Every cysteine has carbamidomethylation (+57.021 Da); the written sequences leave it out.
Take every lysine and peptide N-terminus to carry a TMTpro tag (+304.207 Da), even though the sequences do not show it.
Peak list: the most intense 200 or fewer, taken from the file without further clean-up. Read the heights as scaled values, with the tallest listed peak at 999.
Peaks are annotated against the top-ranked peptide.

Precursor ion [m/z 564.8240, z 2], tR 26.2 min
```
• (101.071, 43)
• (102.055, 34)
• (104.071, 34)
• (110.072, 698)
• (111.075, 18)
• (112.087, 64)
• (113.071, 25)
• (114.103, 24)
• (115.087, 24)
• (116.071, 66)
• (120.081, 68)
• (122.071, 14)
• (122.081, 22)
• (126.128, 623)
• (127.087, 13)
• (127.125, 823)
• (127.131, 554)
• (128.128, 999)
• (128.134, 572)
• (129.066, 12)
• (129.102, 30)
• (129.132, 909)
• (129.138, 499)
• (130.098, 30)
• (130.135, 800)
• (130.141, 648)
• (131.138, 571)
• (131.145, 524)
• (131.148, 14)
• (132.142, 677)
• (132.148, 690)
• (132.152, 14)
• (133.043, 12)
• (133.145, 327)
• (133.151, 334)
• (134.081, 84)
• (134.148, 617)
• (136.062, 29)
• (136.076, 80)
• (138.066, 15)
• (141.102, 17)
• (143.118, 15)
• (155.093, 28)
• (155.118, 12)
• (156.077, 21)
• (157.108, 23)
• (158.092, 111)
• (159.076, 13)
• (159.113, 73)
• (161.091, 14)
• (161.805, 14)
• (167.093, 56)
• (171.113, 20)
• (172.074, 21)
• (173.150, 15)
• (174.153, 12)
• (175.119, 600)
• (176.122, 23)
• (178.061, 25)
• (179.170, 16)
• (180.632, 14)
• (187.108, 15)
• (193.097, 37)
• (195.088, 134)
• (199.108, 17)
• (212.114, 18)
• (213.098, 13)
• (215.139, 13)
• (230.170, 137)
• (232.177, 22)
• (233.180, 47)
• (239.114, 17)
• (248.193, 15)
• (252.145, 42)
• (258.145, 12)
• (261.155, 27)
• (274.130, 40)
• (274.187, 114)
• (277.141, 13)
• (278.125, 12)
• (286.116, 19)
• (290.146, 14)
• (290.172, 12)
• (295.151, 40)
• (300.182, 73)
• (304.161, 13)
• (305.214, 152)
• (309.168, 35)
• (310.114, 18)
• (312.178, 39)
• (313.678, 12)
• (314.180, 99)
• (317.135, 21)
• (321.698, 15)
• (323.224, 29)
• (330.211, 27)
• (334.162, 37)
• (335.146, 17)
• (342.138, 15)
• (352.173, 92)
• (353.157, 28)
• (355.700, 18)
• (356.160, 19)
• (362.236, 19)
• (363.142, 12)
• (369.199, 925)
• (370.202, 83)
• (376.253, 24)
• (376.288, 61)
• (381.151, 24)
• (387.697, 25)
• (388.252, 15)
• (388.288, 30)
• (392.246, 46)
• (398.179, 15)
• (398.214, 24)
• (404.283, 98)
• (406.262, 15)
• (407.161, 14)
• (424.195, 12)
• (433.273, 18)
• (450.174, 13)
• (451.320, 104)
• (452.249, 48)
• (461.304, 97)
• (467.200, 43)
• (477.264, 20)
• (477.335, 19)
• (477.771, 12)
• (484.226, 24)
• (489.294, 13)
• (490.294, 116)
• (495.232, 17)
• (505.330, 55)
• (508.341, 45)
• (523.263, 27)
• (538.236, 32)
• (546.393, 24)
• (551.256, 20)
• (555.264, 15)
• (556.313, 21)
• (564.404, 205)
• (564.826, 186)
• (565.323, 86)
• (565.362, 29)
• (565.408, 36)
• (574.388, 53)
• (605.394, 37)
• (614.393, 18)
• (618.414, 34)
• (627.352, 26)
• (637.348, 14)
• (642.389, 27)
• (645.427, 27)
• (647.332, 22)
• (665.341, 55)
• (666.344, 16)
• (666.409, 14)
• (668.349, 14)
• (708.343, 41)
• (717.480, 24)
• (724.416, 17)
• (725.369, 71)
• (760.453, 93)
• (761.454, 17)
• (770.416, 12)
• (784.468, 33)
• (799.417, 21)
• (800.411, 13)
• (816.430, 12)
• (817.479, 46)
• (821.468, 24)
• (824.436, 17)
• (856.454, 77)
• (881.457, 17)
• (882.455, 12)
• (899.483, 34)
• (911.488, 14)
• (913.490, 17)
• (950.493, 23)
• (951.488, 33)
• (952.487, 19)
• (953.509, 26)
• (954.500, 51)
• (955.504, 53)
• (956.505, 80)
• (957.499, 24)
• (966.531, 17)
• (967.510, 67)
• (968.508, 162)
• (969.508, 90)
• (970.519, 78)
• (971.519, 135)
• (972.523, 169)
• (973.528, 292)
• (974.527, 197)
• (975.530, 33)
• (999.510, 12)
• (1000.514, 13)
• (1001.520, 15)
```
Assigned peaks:
y1 +R 175.119
y2 +H 312.178
y3 +G 369.199
y4 +D 484.226
y5 +A 555.264
y6 +I 668.349
y7 +G 725.369
b1 +V 404.283
b2 +G 461.304
b3 +I 574.388
b4 +A 645.427
b5 +D 760.453
b6 +G 817.479
y1-H2O 157.108
y1-NH3 158.092
y2-NH3 295.151
y3-NH3 352.173
y4-NH3 467.200
y5-NH3 538.236
y7-NH3 708.343
a1 376.288
a3 546.393
p-NH3(2+) 556.313
p(2+) 564.826
int(GI-CO) 143.118
int(GH-CO) 167.093
int(GI) 171.113
int(GH) 195.088
int(DGH) 310.114
int(ADGH) 381.151
imm H 110.072
imm R-NH3 112.087
whole tag 305.214
reporter 126.128
reporter 127.125
reporter 127.131
reporter 128.128
reporter 128.134
reporter 129.132
reporter 129.138
reporter 130.135
reporter 130.141
reporter 131.138
reporter 131.145
reporter 131.148
reporter 132.142
reporter 132.148
reporter 132.152
reporter 133.145
reporter 133.151
reporter 134.148
imm H M+1 111.075
y1 M+1 176.122
y3 M+1 370.202
p(2+) M+1 565.323
b5 M+1 761.454
Best candidate: VGIADGHR (high)
Calculated mass: 1127.6372 Da; Precursor error: -3.3 ppm; Intensity explained: 73%; Cleavages seen: 7 of 7; Source protein: ATP-dependent 6-phosphofructokinase, platelet type (PFKP, Q01813); Taxon: Homo sapiens; Order not fixed by the main ion series: none

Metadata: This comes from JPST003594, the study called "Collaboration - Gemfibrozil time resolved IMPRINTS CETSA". Sample organism: Homo sapiens. Sample details: strain: PC3; fraction: 7. The proteins had been digested by trypsin. Tandem mass spectra were obtained on Q Exactive by means of HCD fragmentation.